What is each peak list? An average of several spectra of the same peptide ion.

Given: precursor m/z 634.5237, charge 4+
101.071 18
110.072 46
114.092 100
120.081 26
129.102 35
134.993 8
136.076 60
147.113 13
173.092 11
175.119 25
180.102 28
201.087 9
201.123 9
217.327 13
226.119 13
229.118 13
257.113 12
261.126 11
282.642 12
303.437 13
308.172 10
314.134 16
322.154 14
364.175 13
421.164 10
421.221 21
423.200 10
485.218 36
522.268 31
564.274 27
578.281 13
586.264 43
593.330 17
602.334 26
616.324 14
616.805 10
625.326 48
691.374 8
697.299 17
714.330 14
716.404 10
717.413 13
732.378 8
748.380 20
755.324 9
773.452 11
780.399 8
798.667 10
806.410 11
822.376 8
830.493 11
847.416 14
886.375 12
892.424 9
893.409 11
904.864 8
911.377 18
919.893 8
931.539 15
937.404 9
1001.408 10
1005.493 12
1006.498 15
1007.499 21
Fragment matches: 175.12 (y1 +R) | 322.15 (y2 +M[Oxidation]) | 485.22 (y3 +Y) | 586.26 (y4 +T) | 714.33 (y5 +Q) | 886.38 (y7 +GD) | 1001.41 (y8 +D) | 904.86 (y15 2+) | 798.67 (y20 3+) | 257.11 (b2 +[Acetyl]-VD) | 314.13 (b3 +G) | 564.27 (b5 +LH) | 282.64 (b5 2+) | 364.18 (b6 2+ +Y) | 911.38 (b16 2+) | 421.22 (y3-CH4SO) | 522.27 (y4-CH4SO) | 697.30 (y5-NH3) | 822.38 (y7-CH4SO) | 937.40 (y8-CH4SO) | 114.09 (a1) | 229.12 (a2) | 308.17 (internal-GLH) | 423.20 (internal-DGLH) | 101.07 (immonium Q) | 110.07 (immonium H) | 120.08 (immonium F) | 136.08 (immonium Y)
Assignment: [Acetyl]-VDGLHYFSDNKSEDGDQTYM[Oxidation]R
ID confidence: almost certain
Modifications: acetylation on the N-terminus and oxidation on M20 | Theoretical neutral mass: 2534.0656 Da | Matched intensity: 55% | Backbone bonds with an ion: 12 of 20

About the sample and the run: Species of origin: Escherichia coli. The data were collected using HCD fragmentation.